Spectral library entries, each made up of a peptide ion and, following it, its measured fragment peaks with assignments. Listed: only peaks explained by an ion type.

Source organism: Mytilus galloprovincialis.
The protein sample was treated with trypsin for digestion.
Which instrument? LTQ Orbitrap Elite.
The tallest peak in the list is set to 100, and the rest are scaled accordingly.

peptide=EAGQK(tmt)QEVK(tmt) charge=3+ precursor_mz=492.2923
> Masse 101.069 Int. 6 (imm(Q))
> Masse 102.055 Int. 14 (a1+)
> Masse 173.092 Int. 31 (a2+)
> Masse 183.076 Int. 27 (b2-H2O+)
> Masse 201.087 Int. 7 (b2+)
> Masse 230.170 Int. 100 (cleaved tag)
> Masse 240.098 Int. 4 (b3-H2O+)
> Masse 257.124 Int. 23 (int AGQ)
> Masse 258.108 Int. 3 (b3+)
> Masse 376.276 Int. 79 (y1+)
> Masse 475.344 Int. 58 (y2+)
> Masse 543.345 Int. 14 (int GQK(tmt))
> Masse 586.377 Int. 11 (y3-H2O+)
> Masse 597.356 Int. 3 (int K(tmt)QE-H2O)
> Masse 604.387 Int. 30 (y3+)
> Masse 614.383 Int. 4 (int QK(tmt)Q)
> Masse 615.365 Int. 6 (int K(tmt)QE)
> Masse 671.401 Int. 2 (int GQK(tmt)Q)
> Masse 714.433 Int. 3 (y4-H2O+)
> Masse 715.420 Int. 20 (y4-NH3+)
> Masse 725.415 Int. 6 (b5-H2O+)
> Masse 726.406 Int. 4 (b5-NH3+)
> Masse 732.445 Int. 24 (y4+)
> Masse 743.420 Int. 4 (b5+)
> Masse 853.468 Int. 3 (b6-H2O+)
> Masse 1089.701 Int. 3 (y5+)
Match confidence: 99%

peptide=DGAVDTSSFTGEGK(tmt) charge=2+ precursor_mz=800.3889
> Masse 120.081 Int. 7 (imm(F))
> Masse 145.061 Int. 9 (a2+)
> Masse 171.077 Int. 14 (int TS-H2O)
> Masse 173.056 Int. 83 (b2+)
> Masse 189.087 Int. 9 (int TS)
> Masse 199.071 Int. 24 (int DT-H2O)
> Masse 215.103 Int. 11 (int VD)
> Masse 217.082 Int. 17 (int DT)
> Masse 226.082 Int. 7 (b3-H2O+)
> Masse 230.170 Int. 41 (cleaved tag)
> Masse 244.093 Int. 99 (b3+)
> Masse 343.162 Int. 17 (b4+)
> Masse 376.276 Int. 24 (y1+)
> Masse 433.297 Int. 52 (y2+)
> Masse 562.340 Int. 17 (y3+)
> Masse 619.361 Int. 76 (y4+)
> Masse 702.403 Int. 8 (y5-H2O+)
> Masse 720.409 Int. 100 (y5+)
> Masse 867.477 Int. 64 (y6+)
> Masse 936.495 Int. 7 (y7-H2O+)
> Masse 954.510 Int. 47 (y7+)
> Masse 1023.525 Int. 10 (y8-H2O+)
> Masse 1041.541 Int. 64 (y8+)
> Masse 1142.595 Int. 25 (y9+)
> Masse 1206.487 Int. 7 (b13-H2O+)
> Masse 1257.614 Int. 43 (y10+)
Match confidence: 99%

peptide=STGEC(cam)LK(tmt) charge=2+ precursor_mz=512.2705
> Masse 102.055 Int. 7 (imm(E))
> Masse 133.043 Int. 20 (imm(C(cam)))
> Masse 141.066 Int. 9 (int TG-H2O)
> Masse 159.076 Int. 14 (int TG)
> Masse 161.092 Int. 23 (a2+)
> Masse 171.076 Int. 21 (b2-H2O+)
> Masse 187.071 Int. 10 (int GE)
> Masse 189.087 Int. 12 (b2+)
> Masse 228.098 Int. 30 (b3-H2O+)
> Masse 230.170 Int. 35 (cleaved tag)
> Masse 246.109 Int. 4 (b3+)
> Masse 270.109 Int. 2 (int TGE-H2O)
> Masse 272.071 Int. 4 (int EC(cam)-H2O)
> Masse 288.119 Int. 3 (int TGE)
> Masse 290.081 Int. 4 (int EC(cam))
> Masse 329.091 Int. 2 (int GEC(cam)-H2O)
> Masse 347.102 Int. 8 (int GEC(cam))
> Masse 347.156 Int. 4 (a4+)
> Masse 357.140 Int. 3 (b4-H2O+)
> Masse 375.150 Int. 3 (b4+)
> Masse 376.276 Int. 100 (y1+)
> Masse 489.360 Int. 73 (y2+)
> Masse 632.364 Int. 3 (y3-NH3+)
> Masse 649.390 Int. 78 (y3+)
> Masse 760.423 Int. 4 (y4-H2O+)
> Masse 778.434 Int. 11 (y4+)
> Masse 817.447 Int. 2 (y5-H2O+)
> Masse 835.454 Int. 31 (y5+)
Match confidence: 98%

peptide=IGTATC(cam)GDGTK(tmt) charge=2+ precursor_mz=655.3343
> Masse 133.043 Int. 10 (imm(C(cam)))
> Masse 171.112 Int. 22 (b2+)
> Masse 230.170 Int. 49 (cleaved tag)
> Masse 254.149 Int. 28 (b3-H2O+)
> Masse 272.160 Int. 20 (b3+)
> Masse 325.186 Int. 8 (b4-H2O+)
> Masse 333.086 Int. 7 (int C(cam)GD)
> Masse 376.275 Int. 42 (y1+)
> Masse 477.322 Int. 18 (y2+)
> Masse 534.344 Int. 90 (y3+)
> Masse 649.370 Int. 35 (y4+)
> Masse 688.382 Int. 9 (y5-H2O+)
> Masse 706.391 Int. 100 (y5+)
> Masse 848.413 Int. 6 (y6-H2O+)
> Masse 866.422 Int. 62 (y6+)
> Masse 949.456 Int. 7 (y7-H2O+)
> Masse 967.469 Int. 44 (y7+)
> Masse 1038.508 Int. 8 (y8+)
Match confidence: 99%